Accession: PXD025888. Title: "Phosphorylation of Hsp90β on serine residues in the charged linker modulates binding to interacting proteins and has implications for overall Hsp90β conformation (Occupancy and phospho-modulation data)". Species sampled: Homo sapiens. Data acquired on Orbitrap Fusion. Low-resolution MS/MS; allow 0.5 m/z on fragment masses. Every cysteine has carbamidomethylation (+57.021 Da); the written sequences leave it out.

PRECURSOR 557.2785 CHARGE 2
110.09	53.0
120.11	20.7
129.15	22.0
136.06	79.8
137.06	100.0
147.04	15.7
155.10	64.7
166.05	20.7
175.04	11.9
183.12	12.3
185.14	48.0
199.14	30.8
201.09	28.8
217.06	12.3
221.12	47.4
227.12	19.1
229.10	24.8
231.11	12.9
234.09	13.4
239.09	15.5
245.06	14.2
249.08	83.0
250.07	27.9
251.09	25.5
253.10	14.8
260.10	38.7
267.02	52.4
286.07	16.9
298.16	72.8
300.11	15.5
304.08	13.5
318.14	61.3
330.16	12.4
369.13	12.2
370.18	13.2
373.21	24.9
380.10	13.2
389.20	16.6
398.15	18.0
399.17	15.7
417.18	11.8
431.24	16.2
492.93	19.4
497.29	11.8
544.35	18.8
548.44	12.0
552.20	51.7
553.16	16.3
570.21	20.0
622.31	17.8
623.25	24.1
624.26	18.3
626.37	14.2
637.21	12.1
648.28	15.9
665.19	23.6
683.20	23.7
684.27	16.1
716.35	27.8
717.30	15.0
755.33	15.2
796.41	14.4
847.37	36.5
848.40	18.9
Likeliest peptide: EHMGDILYK[+8.0142]
Confidence: 99%
Mods: a heavy SILAC label on K9 | Elemental formula: C43[13C]6H76N10[15N]2O15S | Intensity explained: 49% | Species: Homo sapiens | Residues whose order the peaks leave open: none
Marked peaks:
110.09,imm H
136.06,imm Y
137.06,y1-H2O
155.10,y1
239.09,a2
249.08,b2-H2O
267.02,b2
300.11,y2-H2O
318.14,y2
330.16,y5^2
370.18,a3
380.10,b3-H2O
398.15,b3
431.24,y3
492.93,y8^2
544.35,y4
548.44,precursor-H2O^2
570.21,b5
665.19,b6-H2O
683.20,b6
716.35,y6
717.30,y6 isotope
796.41,b7
847.37,y7
848.40,y7 isotope